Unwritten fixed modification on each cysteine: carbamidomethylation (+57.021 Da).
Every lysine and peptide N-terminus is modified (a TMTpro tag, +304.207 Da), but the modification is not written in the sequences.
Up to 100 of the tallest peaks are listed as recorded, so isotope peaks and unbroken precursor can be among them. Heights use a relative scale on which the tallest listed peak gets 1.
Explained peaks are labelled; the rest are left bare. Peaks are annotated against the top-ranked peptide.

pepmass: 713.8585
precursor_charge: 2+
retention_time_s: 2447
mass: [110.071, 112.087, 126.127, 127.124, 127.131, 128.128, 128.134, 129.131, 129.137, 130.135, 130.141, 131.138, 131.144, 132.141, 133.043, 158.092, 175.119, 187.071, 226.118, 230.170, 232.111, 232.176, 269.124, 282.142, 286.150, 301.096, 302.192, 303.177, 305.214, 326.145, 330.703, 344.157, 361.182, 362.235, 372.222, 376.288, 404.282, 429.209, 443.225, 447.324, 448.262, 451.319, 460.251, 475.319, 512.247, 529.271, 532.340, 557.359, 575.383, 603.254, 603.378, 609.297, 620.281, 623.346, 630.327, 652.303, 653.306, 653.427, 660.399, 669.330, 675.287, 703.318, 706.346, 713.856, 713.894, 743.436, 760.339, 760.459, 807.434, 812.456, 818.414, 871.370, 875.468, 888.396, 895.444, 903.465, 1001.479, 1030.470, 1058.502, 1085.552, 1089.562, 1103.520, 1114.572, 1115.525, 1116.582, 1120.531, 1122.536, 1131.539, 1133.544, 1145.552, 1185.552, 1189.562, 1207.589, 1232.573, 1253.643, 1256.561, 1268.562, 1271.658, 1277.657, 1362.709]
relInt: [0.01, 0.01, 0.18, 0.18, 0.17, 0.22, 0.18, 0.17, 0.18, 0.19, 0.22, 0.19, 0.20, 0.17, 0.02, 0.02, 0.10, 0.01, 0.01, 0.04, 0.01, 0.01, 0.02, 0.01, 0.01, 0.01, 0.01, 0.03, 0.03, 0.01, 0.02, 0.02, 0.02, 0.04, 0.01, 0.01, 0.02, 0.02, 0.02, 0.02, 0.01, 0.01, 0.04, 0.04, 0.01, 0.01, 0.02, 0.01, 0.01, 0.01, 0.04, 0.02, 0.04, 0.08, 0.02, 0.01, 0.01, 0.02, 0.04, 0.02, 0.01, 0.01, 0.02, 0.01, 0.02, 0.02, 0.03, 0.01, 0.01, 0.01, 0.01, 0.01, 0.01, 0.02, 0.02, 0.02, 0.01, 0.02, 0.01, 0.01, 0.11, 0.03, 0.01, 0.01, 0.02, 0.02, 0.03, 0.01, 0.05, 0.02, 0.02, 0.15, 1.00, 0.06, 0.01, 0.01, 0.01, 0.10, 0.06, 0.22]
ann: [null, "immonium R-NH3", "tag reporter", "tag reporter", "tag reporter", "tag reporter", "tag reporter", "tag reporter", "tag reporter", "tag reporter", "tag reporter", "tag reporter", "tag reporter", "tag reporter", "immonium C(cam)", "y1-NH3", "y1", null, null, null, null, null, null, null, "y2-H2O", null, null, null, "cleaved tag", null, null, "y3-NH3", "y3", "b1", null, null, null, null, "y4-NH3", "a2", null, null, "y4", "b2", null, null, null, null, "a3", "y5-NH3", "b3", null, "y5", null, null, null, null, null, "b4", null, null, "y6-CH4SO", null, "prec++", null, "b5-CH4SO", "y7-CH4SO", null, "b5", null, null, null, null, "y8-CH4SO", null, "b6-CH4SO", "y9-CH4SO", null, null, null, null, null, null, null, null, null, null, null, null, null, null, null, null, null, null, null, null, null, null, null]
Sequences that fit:
- GLQGM(ox)CVGER, 99%
Modifications: oxidation on M5 | Elemental formula: C51[13C]7H100N16[15N]2O19S2 | Theoretical neutral mass: 1425.7029 Da | Precursor mass error: -0.3 ppm | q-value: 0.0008 | Protein: Peptidyl-prolyl cis-trans isomerase FKBP10 (Fkbp10, Q61576) | Species: Mus musculus

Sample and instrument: Species of origin: Mus musculus. Conditions of this sample: material: chondrocytes; extract: total protein (unenriched); fraction: 09. For digestion, trypsin was used. Data were collected on Orbitrap Fusion Lumos.